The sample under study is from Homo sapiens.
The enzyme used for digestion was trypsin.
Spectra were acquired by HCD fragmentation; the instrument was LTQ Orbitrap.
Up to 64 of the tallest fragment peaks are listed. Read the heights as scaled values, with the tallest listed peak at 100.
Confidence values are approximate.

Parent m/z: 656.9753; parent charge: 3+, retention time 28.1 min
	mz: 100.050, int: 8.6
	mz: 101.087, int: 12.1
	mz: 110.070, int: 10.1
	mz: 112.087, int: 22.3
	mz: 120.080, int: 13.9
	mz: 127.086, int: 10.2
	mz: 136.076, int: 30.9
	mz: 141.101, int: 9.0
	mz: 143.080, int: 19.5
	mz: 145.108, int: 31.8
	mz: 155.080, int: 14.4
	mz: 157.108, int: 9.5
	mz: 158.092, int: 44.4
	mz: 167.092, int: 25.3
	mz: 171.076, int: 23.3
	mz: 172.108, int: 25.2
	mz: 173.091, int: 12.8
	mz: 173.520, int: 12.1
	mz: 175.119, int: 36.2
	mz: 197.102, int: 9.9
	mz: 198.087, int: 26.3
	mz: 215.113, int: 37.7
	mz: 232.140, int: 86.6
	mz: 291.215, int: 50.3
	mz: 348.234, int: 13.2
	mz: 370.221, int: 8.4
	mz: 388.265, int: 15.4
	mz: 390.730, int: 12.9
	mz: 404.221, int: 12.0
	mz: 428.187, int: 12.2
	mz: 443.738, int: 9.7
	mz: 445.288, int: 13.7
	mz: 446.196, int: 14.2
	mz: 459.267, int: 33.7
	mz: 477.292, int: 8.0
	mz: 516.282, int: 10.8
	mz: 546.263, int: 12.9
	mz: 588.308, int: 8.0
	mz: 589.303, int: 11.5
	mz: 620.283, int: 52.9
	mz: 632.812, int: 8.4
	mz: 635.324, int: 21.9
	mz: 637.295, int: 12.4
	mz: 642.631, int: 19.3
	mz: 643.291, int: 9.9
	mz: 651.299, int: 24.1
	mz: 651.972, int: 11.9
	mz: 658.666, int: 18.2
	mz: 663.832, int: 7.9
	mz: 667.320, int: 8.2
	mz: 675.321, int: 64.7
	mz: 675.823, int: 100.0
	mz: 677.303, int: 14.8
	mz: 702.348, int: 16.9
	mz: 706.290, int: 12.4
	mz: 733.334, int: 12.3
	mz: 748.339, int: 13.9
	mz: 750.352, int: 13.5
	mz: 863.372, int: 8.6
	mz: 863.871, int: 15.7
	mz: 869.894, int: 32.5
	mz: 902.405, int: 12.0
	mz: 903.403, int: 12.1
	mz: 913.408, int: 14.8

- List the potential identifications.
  {"[iTRAQ4plex]-VTC[Carbamidomethyl]DGAYRPVC[Carbamidomethyl]AQDGR": "high"}

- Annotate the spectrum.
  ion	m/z
immonium R-NH3	112.087
immonium Y	136.076
whole tag	145.108
y1-H2O	157.108
y1-NH3	158.092
y1	175.119
y2-NH3	215.113
y2	232.140
y5	546.263
b4	620.283
precursor-NH3 3+	651.299
y12 2+	675.321
y12 2+ iso1	675.823
b5	677.303
y6	706.290
b6	748.339
y15 2+	863.372
y15 2+ iso1	863.871
y8	902.405
y8 iso1	903.403

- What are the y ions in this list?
  y1, y2, y5, y6, y8, y12 and y15.

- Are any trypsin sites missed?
  Zero missed sites.